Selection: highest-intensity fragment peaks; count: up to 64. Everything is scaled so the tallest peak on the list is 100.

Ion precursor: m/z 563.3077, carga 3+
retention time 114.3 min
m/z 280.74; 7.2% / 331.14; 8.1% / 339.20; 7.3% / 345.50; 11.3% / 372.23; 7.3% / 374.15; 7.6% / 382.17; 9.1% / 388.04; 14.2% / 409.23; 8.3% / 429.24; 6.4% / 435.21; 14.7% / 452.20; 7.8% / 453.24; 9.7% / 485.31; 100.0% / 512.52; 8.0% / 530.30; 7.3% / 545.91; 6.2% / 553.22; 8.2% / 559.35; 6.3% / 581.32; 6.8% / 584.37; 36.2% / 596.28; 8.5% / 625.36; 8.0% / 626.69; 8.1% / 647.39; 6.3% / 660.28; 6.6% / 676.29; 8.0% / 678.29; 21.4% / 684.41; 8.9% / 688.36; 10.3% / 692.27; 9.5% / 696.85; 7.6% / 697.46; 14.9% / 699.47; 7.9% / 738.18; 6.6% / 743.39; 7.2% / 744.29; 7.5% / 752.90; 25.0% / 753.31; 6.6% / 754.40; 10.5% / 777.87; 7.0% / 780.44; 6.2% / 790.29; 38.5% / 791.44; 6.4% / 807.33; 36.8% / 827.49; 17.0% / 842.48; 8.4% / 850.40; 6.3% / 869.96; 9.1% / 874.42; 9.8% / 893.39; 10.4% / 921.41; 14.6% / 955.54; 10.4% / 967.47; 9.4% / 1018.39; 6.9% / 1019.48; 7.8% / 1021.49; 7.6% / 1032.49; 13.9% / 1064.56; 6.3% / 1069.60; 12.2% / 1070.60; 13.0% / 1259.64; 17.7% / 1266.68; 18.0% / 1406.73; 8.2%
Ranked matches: {"ALPFW[Trp->Kynurenin]NEEIVPQIK": 0.90}
Modifications: oxidation to kynurenine on W5
Chemical formula: C80H122N18O22
Theoretical neutral mass: 1686.8981 Da
Precursor error: +1.9 ppm
Matched intensity: 37%
Measured neutral mass: 1686.901 Da
Matched peaks: 339.20 = internal PQI, 429.24 = b4, 485.31 = y4, 584.37 = y5, 678.29 = internal PFW[Trp->Kynurenin]NE, 697.46 = y6, 743.39 = y12-H2O++, 807.33 = internal PFW[Trp->Kynurenin]NEE, 955.54 = y8, 1069.60 = y9, 1070.60 = y9 13C, 1259.64 = y10, 1406.73 = y11

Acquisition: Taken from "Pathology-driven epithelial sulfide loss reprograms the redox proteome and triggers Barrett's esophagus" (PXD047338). Sample from Homo sapiens. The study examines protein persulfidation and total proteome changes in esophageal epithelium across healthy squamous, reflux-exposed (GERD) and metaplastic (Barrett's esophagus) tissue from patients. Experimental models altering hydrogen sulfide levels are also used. Sample conditions: material: esophageal biopsy. The proteins had been digested by trypsin. Spectra from timsTOF Pro 2.